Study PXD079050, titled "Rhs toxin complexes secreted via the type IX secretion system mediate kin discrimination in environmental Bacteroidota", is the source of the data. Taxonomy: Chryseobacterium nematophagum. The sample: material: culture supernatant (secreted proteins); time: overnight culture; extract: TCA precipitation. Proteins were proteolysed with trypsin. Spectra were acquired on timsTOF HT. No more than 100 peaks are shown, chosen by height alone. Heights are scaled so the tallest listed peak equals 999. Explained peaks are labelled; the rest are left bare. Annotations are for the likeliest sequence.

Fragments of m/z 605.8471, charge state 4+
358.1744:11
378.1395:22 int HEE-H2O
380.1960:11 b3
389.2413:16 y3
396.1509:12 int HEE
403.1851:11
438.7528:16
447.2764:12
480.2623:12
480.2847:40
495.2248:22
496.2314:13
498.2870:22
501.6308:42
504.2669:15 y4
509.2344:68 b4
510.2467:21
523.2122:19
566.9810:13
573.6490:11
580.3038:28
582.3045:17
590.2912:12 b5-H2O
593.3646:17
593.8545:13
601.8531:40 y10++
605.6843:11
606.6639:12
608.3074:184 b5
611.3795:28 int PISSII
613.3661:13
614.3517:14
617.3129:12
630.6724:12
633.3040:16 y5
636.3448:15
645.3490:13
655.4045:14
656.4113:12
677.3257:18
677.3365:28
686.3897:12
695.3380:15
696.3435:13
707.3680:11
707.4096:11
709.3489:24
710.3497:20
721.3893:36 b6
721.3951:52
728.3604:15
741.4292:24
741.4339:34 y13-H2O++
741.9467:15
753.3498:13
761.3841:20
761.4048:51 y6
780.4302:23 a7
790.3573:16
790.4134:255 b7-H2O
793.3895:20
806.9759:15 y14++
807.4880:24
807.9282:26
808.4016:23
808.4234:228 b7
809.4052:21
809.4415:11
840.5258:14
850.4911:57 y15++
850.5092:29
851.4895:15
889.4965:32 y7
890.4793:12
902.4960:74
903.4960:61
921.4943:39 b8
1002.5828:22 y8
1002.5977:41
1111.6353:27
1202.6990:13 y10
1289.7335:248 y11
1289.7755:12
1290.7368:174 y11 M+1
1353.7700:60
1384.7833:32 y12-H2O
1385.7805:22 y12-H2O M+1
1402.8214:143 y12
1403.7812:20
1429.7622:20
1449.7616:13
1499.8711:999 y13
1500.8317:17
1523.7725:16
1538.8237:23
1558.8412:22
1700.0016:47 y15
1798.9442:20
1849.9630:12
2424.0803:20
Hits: {"IHEEVLSLPISSIIKKEDIEK": "secure"}
Formula: C109H186N26O35 | Precursor error: +0.8 ppm | Matched intensity: 67% | Backbone bonds with an ion: 15 of 20 | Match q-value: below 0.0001 | From protein: DegT/DnrJ/EryC1/StrS family aminotransferase (D1632_03530, A0A3M7LEC1) | Protein's organism: Chryseobacterium nematophagum | Neutral mass: 2419.359 Da | Stretches of unproven order: I1-E3, S12-I13, I19-K21